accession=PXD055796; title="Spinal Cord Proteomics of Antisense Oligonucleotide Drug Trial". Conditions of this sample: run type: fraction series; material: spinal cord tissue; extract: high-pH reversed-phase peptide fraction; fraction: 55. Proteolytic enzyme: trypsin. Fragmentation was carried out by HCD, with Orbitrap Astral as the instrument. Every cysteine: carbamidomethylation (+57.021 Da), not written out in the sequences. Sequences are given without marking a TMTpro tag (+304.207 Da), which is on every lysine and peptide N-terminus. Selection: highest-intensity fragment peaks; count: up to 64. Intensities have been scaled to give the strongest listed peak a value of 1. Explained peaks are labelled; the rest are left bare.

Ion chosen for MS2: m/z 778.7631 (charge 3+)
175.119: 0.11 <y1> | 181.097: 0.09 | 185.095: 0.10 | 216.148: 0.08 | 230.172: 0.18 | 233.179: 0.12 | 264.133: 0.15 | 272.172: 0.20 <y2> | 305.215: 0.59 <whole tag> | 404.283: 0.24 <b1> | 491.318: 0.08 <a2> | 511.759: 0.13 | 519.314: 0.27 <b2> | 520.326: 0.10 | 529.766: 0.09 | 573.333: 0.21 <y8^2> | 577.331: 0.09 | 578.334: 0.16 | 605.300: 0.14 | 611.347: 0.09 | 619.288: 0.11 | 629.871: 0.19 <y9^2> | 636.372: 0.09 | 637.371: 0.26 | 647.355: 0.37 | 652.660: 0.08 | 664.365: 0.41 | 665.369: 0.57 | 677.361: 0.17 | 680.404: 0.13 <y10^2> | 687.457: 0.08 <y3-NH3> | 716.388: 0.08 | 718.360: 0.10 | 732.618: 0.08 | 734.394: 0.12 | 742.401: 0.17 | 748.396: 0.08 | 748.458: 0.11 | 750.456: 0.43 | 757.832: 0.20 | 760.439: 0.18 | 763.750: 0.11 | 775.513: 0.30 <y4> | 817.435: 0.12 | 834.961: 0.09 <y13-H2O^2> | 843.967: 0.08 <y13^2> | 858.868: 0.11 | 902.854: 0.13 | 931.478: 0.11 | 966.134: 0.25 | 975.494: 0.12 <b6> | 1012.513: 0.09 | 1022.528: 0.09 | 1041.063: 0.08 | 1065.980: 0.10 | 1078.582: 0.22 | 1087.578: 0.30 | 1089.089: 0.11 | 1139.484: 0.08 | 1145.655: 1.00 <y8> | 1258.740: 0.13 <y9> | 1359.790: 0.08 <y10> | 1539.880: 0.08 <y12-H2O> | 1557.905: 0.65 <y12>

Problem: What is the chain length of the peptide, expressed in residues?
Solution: 16 amino acid residues.

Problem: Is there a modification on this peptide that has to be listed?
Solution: No, nothing to report.

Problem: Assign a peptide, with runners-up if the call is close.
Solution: VDEEPTTLPSGEAKPR 0.99

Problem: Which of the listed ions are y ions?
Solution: y1, y2, y4, y8, y9, y10, y12 and y13.

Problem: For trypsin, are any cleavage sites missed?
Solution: No.